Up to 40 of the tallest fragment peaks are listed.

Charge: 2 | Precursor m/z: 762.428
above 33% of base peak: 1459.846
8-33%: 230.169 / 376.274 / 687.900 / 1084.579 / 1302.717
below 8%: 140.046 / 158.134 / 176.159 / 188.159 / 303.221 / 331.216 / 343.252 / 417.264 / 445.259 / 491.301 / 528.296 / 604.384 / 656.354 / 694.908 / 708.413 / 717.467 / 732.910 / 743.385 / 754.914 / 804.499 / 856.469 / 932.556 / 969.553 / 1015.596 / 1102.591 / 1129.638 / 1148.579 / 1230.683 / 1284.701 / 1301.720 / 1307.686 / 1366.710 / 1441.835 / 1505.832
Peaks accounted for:
| m/z | ion |
|---|---|
| 230.169 | intact tag |
| 376.274 | y1 |
| 1084.579 | b8-CH4SO |
| 491.301 | y2 |
| 331.216 | b1 |
| 804.499 | y5 |
| 417.264 | a2 |
| 445.259 | b2 |
| 604.384 | y3 |
| 969.553 | b7-CH4SO |
| 856.469 | b6-CH4SO |
| 656.354 | b4-CH4SO |
| 743.385 | b5-CH4SO |
| 717.467 | y4 |
| 303.221 | a1 |
| 528.296 | b3-CH4SO |
| 1148.579 | b8 |
| 1129.638 | y8-CH4SO |
| 932.556 | y6 |
| 1015.596 | y7-CH4SO |
Matches:
1. [TMT6plex]-TNM[Oxidation]QSLIDK[TMT6plex] (0.99)
Calculated mass: 1522.8431 Da; Cleavages seen: 8 of 8; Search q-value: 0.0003; Species: Nematostella vectensis; Observed mass: 1522.841 Da

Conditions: The biological source of the sample is Nematostella vectensis. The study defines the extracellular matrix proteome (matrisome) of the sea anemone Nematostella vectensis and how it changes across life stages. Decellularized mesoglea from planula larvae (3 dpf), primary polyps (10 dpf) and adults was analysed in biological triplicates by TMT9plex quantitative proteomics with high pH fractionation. The sample: material: decellularized mesoglea (extracellular matrix). The protease here was trypsin. Analysis was carried out on Q Exactive.